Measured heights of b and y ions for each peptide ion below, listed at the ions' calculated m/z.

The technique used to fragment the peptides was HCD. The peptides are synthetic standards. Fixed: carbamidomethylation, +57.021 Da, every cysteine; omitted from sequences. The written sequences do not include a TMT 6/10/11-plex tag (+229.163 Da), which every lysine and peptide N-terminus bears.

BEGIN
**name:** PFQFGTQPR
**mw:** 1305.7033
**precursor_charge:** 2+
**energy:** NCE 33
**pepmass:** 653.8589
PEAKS
175.119 : 54 (y1)
272.172 : 72 (y2)
327.223 : 9 (b1)
400.230 : 15 (y3)
474.291 : 57 (b2)
501.278 : 9 (y4)
558.299 : 48 (y5)
602.350 : 100 (b3)
705.368 : 48 (y6)
749.418 : 39 (b4)
806.440 : 33 (b5)
833.426 : 33 (y7)
907.488 : 43 (b6)
980.495 : 33 (y8)
1035.546 : 91 (b7)
END

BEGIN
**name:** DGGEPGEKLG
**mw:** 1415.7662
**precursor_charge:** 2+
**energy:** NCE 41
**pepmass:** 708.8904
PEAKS
345.197 : 56 (b1)
402.219 : 20 (b2)
459.240 : 36 (b3)
546.381 : 40 (y3)
588.283 : 100 (b4)
614.832 : 30 (b8²⁺)
671.374 : 16 (b9²⁺)
685.335 : 8 (b5)
732.445 : 10 (y5)
742.357 : 13 (b6)
829.498 : 100 (y6)
871.399 : 28 (b7)
958.541 : 5 (y7)
1015.562 : 5 (y8)
1072.584 : 22 (y9)
END

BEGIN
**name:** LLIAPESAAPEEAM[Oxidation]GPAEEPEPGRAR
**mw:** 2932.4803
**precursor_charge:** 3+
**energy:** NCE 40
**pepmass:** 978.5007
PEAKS
175.119 : 16 (y1)
246.156 : 8 (y2)
278.669 : 32 (y5²⁺)
343.254 : 59 (b1)
391.717 : 25 (y7²⁺)
402.257 : 2 (y3)
456.338 : 78 (b2)
459.279 : 2 (y4)
520.760 : 1 (y9²⁺)
556.331 : 37 (y5)
569.422 : 70 (b3)
604.805 : 6 (y11²⁺)
633.315 : 10 (y12²⁺)
640.460 : 100 (b4)
685.374 : 2 (y6)
742.352 : 1 (y14²⁺)
782.427 : 26 (y7)
866.555 : 13 (b6)
911.469 : 6 (y8)
953.587 : 14 (b7)
955.439 : 1 (y18²⁺)
1024.624 : 18 (b8)
1040.512 : 3 (y9)
1095.661 : 30 (b9)
1111.549 : 1 (y10)
1147.521 : 2 (y22²⁺)
1208.602 : 6 (y11)
1265.623 : 7 (y12)
1321.756 : 2 (b11)
1450.799 : 1 (b12)
END